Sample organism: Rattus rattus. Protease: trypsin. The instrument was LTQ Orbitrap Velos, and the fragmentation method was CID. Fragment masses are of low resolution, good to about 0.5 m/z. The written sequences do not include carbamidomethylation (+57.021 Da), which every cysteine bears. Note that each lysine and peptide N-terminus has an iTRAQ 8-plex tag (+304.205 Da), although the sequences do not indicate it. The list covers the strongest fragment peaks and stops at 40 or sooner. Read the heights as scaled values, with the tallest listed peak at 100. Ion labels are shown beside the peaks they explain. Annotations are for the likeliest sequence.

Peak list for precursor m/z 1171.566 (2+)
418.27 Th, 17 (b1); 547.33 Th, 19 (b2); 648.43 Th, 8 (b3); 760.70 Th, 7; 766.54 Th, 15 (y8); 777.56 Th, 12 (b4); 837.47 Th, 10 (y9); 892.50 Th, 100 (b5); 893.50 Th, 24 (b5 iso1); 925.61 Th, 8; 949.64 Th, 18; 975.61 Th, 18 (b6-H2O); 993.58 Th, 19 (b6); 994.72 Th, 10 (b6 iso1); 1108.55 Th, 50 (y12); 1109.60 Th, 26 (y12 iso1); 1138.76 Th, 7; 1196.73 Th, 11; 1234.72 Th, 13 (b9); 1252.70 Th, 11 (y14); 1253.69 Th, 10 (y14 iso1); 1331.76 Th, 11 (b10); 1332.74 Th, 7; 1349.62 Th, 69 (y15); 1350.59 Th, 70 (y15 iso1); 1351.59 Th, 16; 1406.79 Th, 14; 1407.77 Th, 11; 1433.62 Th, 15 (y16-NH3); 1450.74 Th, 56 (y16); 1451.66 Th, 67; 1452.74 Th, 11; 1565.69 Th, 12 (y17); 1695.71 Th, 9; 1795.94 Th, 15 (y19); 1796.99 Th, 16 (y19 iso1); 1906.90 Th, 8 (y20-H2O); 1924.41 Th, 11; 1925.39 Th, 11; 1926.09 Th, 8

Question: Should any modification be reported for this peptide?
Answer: None to report.

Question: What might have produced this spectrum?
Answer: LETEDTPGSPSSASSVSSGSR [0.99]

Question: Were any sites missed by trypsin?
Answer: None.

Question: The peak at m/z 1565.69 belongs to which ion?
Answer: That peak, m/z 1565.69, is y17: the last 17 residues (DTPGSPSSASSVSSGSR), charge 1+.

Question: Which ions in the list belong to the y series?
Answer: y8, y9, y12, y14, y15, y16, y17 and y19.

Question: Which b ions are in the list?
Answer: b1, b2, b3, b4, b5, b6, b9 and b10.